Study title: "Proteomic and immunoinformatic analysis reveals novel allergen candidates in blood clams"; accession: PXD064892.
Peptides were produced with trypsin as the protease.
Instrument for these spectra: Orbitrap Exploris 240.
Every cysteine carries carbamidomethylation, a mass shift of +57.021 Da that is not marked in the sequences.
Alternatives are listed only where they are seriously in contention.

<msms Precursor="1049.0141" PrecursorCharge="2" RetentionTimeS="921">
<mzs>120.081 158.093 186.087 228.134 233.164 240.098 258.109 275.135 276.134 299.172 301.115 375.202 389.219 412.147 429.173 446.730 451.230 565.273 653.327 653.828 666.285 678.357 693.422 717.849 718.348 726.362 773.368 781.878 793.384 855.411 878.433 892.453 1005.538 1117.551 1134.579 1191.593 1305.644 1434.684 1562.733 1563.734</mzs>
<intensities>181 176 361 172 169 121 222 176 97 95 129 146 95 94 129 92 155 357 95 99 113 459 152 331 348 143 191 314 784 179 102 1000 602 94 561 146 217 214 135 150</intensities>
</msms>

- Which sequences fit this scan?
  LGEHNIEVLEGNEQFINAA (prob. 0.99)

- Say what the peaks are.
  275.135  y3 +NAA
793.384  b7
892.453  b8 +V
1005.538  b9 +L
1134.579  b10 +E
1191.593  b11 +G
1305.644  b12 +N
653.327  b12^2+
1434.684  b13 +E
717.849  b13^2+
1562.733  b14 +Q
781.878  b14^2+
855.411  b15^2+ +F
258.109  y3-17
1117.551  b10-17
773.368  b14-17^2+
158.093  internal NA-28
186.087  internal NA
228.134  internal NI
276.134  internal QF
299.172  internal INA
301.115  internal EGN
375.202  internal FIN
389.219  internal QFI
429.173  internal GNEQ
120.081  imm. F
653.828  b12^2+ isotope
718.348  b13^2+ isotope
1563.734  b14 isotope

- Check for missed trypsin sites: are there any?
  It has none.